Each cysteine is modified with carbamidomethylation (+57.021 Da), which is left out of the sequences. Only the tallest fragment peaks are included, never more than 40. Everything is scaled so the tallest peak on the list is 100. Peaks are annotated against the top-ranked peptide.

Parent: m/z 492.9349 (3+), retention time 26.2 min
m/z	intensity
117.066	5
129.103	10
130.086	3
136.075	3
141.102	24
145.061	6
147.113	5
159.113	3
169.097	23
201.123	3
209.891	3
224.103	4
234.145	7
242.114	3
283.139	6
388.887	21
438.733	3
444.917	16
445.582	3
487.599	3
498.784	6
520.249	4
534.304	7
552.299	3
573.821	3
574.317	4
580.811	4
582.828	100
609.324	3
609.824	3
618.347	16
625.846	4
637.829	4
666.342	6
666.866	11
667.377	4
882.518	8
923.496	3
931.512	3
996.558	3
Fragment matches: y12++ (582.83), int. PA-CO (141.10), int. PA (169.10), y13++ (618.35), y14+++ (444.92), y14++ (666.87), y1-H2O (129.10), y9 (882.52), y2 (234.15), y11++ (534.30), int. PAN (283.14), b2 (145.06), y10++ (498.78), y1 (147.11), a2 (117.07), b3-H2O (224.10), y12-NH3++ (574.32), b3 (242.11), y12-H2O++ (573.82), y1-NH3 (130.09), y10 (996.56)
Putative IDs:
1. GSPAPANPGRAPVASK (99%)
Formula: C63H105N21O20
Intensity explained: 76%
Bonds covered: 8 of 15
Taxon: Homo sapiens
Measured neutral mass: 1475.783 Da

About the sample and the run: organism=Homo sapiens. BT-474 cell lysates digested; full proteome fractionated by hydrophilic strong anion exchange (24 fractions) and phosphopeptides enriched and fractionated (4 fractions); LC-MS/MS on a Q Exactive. Sample details: material: cultured breast cancer cells; fraction: 01. Proteins were proteolysed with trypsin. Fragmentation mode: HCD.